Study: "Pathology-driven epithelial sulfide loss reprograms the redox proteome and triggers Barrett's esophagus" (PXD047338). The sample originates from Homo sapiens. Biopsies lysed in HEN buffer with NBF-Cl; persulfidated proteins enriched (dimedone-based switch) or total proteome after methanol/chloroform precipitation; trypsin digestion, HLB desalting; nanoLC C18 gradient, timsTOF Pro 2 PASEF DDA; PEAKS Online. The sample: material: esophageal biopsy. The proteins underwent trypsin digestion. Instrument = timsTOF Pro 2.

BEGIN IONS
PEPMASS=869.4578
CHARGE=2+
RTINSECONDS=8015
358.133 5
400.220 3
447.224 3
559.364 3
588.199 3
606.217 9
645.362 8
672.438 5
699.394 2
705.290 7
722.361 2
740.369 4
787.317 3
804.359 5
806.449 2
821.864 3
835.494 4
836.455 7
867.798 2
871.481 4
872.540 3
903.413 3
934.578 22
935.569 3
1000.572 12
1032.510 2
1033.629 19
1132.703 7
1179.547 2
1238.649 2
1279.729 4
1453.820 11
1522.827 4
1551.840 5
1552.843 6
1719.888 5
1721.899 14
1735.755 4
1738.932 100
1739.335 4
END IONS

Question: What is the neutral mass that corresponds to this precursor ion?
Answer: Neutral mass = 2 × (m/z − 1.00728) = 1736.901 Da.

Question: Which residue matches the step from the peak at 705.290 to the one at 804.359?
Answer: A gap of 99.069 fits valine (V), residue mass 99.068.

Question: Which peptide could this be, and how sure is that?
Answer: TNDQM(+15.99)VVVYLASLIR (secure)

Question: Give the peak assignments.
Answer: 358.133: internal NDQ; 559.364: y5; 588.199: b5-H2O; 606.217: b5; 672.438: y6; 705.290: b6; 787.317: b7-NH3; 804.359: b7; 835.494: y7; 903.413: b8; 934.578: y8; 1033.629: y9; 1132.703: y10; 1279.729: y11; 1522.827: y13

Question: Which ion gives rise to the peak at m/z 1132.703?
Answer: m/z 1132.703 is y10: the last 10 residues (VVVYLASLIR), charge 1+.

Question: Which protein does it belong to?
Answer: 26S proteasome non-ATPase regulatory subunit 7 (PSMD7, P51665), residues 253 to 267.

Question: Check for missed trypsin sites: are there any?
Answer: No missed cleavages.

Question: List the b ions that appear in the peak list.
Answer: b5, b6, b7 and b8.